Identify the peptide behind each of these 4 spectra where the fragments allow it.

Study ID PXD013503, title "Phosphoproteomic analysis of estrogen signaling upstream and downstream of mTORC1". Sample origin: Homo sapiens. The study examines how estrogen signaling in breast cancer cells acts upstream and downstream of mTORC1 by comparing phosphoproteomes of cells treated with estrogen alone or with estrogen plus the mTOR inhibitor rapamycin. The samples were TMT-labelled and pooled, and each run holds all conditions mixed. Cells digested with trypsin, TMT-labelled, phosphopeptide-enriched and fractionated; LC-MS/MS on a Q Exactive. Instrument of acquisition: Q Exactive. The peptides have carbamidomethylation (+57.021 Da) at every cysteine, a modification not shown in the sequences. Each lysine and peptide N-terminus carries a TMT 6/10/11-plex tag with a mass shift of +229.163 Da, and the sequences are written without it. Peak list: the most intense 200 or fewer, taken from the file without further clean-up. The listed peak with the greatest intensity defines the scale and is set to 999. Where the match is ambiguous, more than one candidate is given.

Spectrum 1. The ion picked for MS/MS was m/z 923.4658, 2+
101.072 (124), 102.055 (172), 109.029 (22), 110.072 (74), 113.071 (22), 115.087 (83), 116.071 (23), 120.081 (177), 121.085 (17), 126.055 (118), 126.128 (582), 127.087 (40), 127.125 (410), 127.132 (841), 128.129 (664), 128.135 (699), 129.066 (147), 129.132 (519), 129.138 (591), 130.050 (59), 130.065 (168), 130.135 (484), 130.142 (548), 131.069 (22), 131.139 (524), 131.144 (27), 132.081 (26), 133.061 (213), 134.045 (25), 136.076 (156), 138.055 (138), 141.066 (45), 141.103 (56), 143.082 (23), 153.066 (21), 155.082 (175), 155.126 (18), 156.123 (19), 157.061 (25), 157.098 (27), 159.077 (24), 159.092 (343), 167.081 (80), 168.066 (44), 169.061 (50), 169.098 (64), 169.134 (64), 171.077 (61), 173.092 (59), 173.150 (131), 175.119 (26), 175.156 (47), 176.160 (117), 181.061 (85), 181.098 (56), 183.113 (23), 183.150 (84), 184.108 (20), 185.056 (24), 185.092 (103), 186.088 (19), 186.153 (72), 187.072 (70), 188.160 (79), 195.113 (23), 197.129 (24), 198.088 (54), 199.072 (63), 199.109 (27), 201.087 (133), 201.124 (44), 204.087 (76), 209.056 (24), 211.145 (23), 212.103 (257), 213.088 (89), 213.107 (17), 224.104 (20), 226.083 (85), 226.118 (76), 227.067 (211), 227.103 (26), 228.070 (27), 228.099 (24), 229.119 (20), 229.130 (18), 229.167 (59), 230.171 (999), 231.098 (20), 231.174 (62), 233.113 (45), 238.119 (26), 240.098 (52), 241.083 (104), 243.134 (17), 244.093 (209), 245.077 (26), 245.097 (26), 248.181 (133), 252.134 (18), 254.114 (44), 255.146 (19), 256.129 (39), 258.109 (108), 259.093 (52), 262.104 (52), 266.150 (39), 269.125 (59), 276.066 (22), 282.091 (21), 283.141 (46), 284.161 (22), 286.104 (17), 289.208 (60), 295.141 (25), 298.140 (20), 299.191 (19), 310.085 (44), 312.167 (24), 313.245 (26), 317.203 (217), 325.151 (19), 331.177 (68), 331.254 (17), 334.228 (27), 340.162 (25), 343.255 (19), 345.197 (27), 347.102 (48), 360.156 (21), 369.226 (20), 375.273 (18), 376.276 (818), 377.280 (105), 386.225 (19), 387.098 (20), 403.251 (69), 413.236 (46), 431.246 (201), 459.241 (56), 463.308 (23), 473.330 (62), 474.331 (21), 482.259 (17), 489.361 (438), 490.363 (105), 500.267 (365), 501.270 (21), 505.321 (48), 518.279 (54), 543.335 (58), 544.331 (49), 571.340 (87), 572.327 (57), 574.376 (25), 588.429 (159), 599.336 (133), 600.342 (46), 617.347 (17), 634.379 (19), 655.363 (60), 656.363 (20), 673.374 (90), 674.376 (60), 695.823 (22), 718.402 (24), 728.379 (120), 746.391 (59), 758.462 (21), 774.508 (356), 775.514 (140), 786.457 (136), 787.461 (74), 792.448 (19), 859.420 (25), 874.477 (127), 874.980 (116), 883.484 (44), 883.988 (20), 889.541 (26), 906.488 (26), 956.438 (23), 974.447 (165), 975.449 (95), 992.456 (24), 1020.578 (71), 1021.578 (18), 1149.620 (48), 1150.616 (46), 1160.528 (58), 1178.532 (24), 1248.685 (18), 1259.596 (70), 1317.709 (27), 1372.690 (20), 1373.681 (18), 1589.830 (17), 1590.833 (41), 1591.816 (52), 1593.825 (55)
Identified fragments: 102.06: E immonium | 126.13: tag reporter | 127.13: tag reporter | 127.13: tag reporter | 128.13: tag reporter | 128.14: tag reporter | 129.13: tag reporter | 129.14: tag reporter | 130.14: tag reporter | 130.14: tag reporter | 131.14: tag reporter | 131.14: tag reporter | 159.09: W immonium | 230.17: intact tag | 231.17: intact tag 13C | 289.21: a1 | 317.20: b1 | 360.16: int VEM | 376.28: y1 | 377.28: y1 13C | 403.25: a2 | 413.24: b2-H2O | 431.25: b2 | 489.36: y2 | 490.36: y2 13C | 500.27: b3-H3PO4 | 501.27: b3-H3PO4 13C | 588.43: y3 | 599.34: b4-H3PO4 | 600.34: b4-H3PO4 13C | 728.38: b5-H3PO4 | 774.51: y4 | 775.51: y4 13C | 859.42: b6-H3PO4 | 874.48: parent-H3PO4²⁺ | 874.98: parent-H3PO4²⁺ 13C | 889.54: y5 | 974.45: b7-H3PO4 | 975.45: b7-H3PO4 13C | 1020.58: y6 | 1021.58: y6 13C | 1149.62: y7 | 1150.62: y7 13C | 1160.53: b8-H3PO4 | 1248.69: y8 | 1259.60: b9-H3PO4 | 1317.71: y9-H3PO4 | 1372.69: b10-H3PO4 | 1373.68: b10-H3PO4 13C
Shortlist:
* SNS[Phospho]VEMDWVLK (99%)
Source protein: Heterogeneous nuclear ribonucleoprotein H2 (HNRNPH2, P55795)
Protein's organism: Homo sapiens
Order taken from the database: none

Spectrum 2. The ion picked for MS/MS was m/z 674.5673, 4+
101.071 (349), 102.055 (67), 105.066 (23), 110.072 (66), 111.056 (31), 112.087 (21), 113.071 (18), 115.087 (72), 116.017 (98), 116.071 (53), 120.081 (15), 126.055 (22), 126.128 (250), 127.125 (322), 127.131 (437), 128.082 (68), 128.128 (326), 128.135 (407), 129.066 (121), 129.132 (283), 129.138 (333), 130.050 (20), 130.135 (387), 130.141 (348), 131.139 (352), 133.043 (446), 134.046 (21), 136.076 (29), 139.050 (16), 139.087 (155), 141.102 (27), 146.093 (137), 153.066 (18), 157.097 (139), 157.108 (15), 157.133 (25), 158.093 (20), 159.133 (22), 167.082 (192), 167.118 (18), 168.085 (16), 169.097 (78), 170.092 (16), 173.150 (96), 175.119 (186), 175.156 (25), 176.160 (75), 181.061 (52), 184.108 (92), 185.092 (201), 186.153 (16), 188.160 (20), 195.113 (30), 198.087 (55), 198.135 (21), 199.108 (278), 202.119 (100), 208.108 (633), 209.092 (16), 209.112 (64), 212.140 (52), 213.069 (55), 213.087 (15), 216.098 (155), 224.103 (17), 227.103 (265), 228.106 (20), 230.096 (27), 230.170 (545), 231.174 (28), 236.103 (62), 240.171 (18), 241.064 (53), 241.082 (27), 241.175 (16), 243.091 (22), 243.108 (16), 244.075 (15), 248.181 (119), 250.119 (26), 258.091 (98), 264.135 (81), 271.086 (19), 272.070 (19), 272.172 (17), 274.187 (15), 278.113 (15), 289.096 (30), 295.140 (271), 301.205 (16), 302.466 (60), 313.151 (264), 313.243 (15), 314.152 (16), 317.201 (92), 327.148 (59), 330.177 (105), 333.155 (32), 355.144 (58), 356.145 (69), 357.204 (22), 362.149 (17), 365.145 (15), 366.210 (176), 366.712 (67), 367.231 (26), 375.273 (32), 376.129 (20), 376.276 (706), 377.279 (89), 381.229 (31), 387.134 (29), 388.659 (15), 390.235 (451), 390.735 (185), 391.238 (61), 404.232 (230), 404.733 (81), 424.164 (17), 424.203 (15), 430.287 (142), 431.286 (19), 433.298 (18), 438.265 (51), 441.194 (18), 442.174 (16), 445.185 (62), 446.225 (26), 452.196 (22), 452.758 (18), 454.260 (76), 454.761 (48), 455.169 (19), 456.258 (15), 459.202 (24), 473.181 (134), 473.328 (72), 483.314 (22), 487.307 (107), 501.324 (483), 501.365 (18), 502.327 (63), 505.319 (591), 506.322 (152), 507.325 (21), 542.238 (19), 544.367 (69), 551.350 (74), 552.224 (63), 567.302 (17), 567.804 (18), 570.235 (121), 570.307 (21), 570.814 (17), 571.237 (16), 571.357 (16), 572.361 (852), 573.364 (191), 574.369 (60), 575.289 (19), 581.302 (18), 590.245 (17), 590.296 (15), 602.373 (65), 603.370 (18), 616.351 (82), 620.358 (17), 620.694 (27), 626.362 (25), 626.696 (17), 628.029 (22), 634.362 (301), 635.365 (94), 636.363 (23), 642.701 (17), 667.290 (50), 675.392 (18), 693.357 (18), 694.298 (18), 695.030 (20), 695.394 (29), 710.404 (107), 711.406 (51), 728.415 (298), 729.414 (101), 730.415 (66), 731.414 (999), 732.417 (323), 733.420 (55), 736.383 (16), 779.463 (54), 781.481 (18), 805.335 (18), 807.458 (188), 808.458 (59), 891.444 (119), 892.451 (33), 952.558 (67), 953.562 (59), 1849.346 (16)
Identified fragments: 101.07: Q immonium | 102.06: E immonium | 126.13: tag reporter | 127.13: tag reporter | 127.13: tag reporter | 128.13: tag reporter | 128.14: tag reporter | 129.13: tag reporter | 129.14: tag reporter | 130.14: tag reporter | 130.14: tag reporter | 131.14: tag reporter | 133.04: C(cam) immonium | 134.05: C(cam) immonium 13C | 230.17: intact tag | 231.17: intact tag 13C | 295.14: int SQP-H2O | 313.15: int SQP | 314.15: int SQP 13C | 317.20: b1 | 355.14: int PPC | 356.15: int PEE | 357.20: y4-H2O²⁺ | 366.21: y4²⁺ | 366.71: y4²⁺ 13C | 376.13: int CSQ | 376.28: y1 | 377.28: y1 13C | 387.13: int CPE | 430.29: b2 | 431.29: b2 13C | 442.17: int PPCS | 446.23: y5²⁺ | 452.20: int PPPC | 473.18: int PCSQ | 473.33: a3 | 483.31: b3-H2O | 487.31: y2-H2O | 501.32: b3 | 502.33: b3 13C | 505.32: y2 | 506.32: y2 13C | 507.33: y2 13C2 | 544.37: a4 | 570.24: int PPCSQ | 571.24: int PPCSQ 13C | 572.36: b4 | 573.36: b4 13C | 574.37: b4 13C2 | 616.35: y3-H2O | 634.36: y3 | 635.37: y3 13C | 636.36: y3 13C2 | 667.29: int PPPCSQ | 728.42: b6-H3PO4 | 729.41: b6-H3PO4 13C | 730.42: b6-H3PO4 13C2 | 731.41: y4 | 732.42: y4 13C | 733.42: y4 13C2 | 891.44: y5 | 892.45: y5 13C
Shortlist:
* SLAASS[Phospho]PPPCSQPSQCPEEK (75%)
* SLAAS[Phospho]SPPPCSQPSQCPEEK (20%)
Source protein: tRNA-splicing endonuclease subunit Sen54 (TSEN54, Q7Z6J9)
Protein's organism: Homo sapiens

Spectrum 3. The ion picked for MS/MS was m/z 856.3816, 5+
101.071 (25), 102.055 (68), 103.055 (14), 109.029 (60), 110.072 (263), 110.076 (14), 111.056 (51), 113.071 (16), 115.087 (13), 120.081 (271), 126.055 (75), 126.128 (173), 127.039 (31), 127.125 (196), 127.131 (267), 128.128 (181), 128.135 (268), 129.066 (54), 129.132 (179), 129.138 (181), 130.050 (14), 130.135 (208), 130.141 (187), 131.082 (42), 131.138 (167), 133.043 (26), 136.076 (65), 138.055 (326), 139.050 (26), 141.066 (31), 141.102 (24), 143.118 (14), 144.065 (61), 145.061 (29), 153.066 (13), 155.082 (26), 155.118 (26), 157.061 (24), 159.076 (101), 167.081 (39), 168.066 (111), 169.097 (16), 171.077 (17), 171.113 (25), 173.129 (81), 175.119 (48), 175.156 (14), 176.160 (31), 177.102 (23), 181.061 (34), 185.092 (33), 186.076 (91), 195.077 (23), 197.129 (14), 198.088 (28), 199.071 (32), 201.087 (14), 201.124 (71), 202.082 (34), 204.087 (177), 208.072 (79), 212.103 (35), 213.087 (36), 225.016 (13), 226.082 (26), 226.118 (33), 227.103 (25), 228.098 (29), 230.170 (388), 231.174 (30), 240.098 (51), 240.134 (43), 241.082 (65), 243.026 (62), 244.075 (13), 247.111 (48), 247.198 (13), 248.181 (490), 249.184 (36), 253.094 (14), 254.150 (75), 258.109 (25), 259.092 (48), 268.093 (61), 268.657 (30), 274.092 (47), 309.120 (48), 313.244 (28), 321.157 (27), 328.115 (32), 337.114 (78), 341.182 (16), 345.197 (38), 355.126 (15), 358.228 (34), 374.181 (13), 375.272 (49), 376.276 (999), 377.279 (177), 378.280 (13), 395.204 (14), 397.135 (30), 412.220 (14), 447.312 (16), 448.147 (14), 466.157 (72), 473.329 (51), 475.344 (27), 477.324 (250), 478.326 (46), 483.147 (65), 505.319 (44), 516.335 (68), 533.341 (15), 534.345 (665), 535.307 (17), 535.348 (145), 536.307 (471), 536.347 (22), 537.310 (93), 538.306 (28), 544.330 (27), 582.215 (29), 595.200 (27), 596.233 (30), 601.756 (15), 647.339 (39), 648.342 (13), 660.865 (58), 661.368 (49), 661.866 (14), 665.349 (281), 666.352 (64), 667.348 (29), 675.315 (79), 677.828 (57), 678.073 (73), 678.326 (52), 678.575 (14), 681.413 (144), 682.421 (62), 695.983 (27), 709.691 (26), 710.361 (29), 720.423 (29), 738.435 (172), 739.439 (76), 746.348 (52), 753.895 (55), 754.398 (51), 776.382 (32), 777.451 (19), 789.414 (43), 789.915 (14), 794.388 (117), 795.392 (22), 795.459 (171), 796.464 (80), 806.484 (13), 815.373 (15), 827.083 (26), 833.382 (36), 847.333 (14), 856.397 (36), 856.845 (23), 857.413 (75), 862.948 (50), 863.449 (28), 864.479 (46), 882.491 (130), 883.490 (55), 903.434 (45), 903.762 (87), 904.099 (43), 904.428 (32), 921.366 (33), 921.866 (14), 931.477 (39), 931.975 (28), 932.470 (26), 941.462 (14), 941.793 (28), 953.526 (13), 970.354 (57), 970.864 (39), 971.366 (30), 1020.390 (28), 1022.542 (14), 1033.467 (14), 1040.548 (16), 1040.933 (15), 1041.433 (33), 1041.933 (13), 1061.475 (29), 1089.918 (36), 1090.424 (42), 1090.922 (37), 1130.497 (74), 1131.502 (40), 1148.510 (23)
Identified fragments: -
Shortlist: none found

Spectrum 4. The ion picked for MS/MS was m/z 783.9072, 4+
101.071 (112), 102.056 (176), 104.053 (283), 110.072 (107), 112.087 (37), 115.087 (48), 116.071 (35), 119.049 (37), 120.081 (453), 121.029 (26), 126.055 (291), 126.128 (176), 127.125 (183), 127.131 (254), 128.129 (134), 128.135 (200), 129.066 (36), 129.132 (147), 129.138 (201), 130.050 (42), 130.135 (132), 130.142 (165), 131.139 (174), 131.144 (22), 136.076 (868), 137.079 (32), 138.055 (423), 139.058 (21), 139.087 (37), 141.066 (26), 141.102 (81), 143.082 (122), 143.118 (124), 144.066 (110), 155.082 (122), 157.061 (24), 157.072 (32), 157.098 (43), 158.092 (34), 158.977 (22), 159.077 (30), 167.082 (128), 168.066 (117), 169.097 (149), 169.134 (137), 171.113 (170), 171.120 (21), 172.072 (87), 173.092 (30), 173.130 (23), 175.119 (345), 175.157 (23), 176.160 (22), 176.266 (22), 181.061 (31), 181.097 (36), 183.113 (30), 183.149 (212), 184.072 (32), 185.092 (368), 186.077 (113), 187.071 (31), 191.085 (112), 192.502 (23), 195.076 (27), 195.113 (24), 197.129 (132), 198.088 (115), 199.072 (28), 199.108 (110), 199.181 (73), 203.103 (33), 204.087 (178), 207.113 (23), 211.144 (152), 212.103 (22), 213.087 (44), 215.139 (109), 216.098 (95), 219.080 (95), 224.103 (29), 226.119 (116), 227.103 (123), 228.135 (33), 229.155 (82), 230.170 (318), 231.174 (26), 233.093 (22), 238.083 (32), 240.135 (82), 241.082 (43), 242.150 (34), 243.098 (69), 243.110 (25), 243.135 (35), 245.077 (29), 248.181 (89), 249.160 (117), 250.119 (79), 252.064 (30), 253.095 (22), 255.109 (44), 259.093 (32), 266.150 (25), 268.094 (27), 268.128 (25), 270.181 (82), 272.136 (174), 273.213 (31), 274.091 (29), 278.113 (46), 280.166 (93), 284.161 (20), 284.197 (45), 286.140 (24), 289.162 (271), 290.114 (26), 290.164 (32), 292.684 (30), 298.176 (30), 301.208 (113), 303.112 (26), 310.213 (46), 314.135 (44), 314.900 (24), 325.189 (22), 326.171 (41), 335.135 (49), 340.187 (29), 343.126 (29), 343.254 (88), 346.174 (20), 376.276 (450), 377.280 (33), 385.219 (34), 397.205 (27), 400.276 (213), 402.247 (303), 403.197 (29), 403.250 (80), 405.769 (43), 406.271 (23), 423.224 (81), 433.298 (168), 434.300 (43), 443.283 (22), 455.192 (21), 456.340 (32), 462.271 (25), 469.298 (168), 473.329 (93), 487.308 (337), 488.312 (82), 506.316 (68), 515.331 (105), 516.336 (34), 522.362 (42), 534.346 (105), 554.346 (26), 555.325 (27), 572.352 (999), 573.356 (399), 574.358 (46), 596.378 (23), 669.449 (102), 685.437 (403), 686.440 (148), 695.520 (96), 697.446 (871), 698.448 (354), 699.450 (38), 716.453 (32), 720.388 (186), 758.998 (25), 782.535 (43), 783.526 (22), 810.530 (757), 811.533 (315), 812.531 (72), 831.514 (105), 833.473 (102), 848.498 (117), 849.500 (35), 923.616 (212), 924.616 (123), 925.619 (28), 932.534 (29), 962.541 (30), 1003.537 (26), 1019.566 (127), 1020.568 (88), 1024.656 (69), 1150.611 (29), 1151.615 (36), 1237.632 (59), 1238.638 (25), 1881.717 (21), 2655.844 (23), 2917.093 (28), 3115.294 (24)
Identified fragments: -
Shortlist: unassigned